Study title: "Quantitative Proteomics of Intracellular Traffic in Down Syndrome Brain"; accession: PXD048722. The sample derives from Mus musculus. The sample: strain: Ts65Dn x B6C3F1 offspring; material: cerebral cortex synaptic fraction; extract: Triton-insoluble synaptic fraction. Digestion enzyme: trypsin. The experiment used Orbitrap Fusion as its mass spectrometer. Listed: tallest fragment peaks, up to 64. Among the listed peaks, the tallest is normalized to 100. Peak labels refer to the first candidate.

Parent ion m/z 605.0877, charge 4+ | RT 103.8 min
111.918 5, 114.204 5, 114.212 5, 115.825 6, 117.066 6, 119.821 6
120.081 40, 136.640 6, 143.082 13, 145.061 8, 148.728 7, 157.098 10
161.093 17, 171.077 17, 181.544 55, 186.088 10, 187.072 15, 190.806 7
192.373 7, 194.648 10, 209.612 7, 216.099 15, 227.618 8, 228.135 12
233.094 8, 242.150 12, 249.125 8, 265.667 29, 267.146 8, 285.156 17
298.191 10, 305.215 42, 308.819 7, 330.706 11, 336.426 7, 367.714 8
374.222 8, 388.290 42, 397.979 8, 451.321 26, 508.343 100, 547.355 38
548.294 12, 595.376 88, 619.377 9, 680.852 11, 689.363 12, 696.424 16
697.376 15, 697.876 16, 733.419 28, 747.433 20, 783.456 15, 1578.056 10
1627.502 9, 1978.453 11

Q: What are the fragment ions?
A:
y1 +K(tmtpro)	451.32
y2 +G	508.34
y3 +S	595.38
y3²⁺	298.19
y4 +T	696.42
y5 +S	783.46
b2 +NK(tmtpro)	547.36
b4 +GE	733.42
b7²⁺ +FTN	548.29
b10²⁺ +LQG	697.38
b2-NH3²⁺	265.67
internal-SG-CO	117.07
internal-AA	143.08
internal-SG	145.06
internal-GV	157.10
internal-QG	186.09
internal-GE	187.07
internal-TN	216.10
internal-NL	228.14
internal-LQ	242.15
internal-FT	249.13
internal-QGV	285.16
internal-K(tmtpro)GE	619.38
imm F	120.08
whole tag	305.22
b10²⁺ 13C	697.88

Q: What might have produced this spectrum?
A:
1) NK(tmtpro)GEFTNLQGVAASTSGK(tmtpro) [99%]

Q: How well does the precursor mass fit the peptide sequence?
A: The error is +0.4 ppm relative to the theoretical m/z of 605.0875.

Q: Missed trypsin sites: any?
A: 1 left uncut: after K2.

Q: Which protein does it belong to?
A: Tripartite motif-containing protein 2 (Trim2, Q9ESN6), residues 482 to 499.

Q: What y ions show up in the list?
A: y1, y2, y3, y4 and y5.